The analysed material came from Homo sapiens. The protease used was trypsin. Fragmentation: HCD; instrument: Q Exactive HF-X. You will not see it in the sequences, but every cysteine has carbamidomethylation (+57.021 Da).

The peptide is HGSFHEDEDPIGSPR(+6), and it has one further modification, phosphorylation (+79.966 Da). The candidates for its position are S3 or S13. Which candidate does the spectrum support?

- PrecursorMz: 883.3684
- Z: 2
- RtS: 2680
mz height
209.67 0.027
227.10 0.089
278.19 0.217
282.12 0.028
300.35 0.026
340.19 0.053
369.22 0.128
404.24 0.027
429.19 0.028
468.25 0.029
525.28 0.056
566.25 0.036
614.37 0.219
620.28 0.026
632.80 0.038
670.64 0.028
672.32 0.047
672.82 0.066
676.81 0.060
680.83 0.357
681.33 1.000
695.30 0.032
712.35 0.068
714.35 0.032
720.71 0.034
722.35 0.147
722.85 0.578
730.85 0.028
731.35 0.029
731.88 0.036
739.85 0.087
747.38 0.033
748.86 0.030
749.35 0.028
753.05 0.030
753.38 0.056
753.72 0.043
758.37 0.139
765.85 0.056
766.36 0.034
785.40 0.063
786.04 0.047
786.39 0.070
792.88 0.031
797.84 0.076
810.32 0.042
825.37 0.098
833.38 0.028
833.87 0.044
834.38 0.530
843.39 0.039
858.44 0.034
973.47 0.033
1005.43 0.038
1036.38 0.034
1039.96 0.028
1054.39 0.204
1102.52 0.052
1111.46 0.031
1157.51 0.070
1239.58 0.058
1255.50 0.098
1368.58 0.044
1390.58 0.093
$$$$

For y6 at 712.35, b7 at 810.32 and b9 at 1054.39, S13 gives a match and placement on S3 gives none. The peptide is HGSFHEDEDPIGS(ph)PR(+6); the site is S13.

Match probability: 99%
Fragment assignments: y2 at 278.19; b3 at 282.12; y4-H3PO4 at 404.24; b4 at 429.19; b5 at 566.25; y6-H3PO4 at 614.37; b6 at 695.30; y6 at 712.35; y14-H3PO4++ at 765.85; b7 at 810.32; p-H3PO4++ at 834.38; y8-H3PO4 at 858.44; y9-H3PO4 at 973.47; b9-H2O at 1036.38; b9 at 1054.39; y10-H3PO4 at 1102.52; y11-H3PO4 at 1239.58; b13-H3PO4 at 1390.58